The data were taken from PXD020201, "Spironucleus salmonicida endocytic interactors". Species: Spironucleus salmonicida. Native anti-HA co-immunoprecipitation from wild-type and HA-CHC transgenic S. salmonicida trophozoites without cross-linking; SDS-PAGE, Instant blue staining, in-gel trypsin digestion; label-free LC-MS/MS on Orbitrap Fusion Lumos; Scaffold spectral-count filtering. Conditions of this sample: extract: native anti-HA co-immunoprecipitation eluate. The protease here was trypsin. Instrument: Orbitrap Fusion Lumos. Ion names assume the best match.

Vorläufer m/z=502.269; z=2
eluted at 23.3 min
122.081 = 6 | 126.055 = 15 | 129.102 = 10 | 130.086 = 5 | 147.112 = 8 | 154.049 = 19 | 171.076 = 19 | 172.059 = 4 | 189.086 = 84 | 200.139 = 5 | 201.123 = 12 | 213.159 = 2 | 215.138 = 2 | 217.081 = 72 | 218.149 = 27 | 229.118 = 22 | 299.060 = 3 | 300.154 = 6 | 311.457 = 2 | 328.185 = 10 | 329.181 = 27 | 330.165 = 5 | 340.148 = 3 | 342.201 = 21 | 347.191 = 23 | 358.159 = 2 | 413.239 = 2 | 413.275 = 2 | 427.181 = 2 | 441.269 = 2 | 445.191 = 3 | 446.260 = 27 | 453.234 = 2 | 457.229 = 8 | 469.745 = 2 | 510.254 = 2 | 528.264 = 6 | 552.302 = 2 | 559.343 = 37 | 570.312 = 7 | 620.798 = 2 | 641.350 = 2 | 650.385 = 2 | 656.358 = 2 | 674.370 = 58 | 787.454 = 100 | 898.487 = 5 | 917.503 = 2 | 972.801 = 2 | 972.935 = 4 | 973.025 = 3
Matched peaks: y7 at 787.454, a2 at 189.086, b2 at 217.081, y6 at 674.370, y5 at 559.343, y4 at 446.260, y2 at 218.149, y3-H2O at 329.181, y3 at 347.191, internal LD at 229.118, internal LDL at 342.201, y2-NH3 at 201.123, internal DLV at 328.185, y1-H2O at 129.102, y1 at 147.112, internal DLVE at 457.229, internal VEA at 300.154, y8-H2O at 898.487, y2-H2O at 200.139, y1-NH3 at 130.086, b3 at 330.165, internal ELD-H2O at 340.148, b4 at 445.191, internal ELD at 358.159, internal LDLV at 441.269, internal LVEA at 413.239, internal LV at 213.159, y6-H2O at 656.358, b4-H2O at 427.181
Putative peptide: SELDLVEAK [0.99]
Intensity explained: 84%; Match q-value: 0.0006; Species: Spironucleus salmonicida; Measured neutral mass: 1002.523 Da; Residues whose order the peaks leave open: S1-E2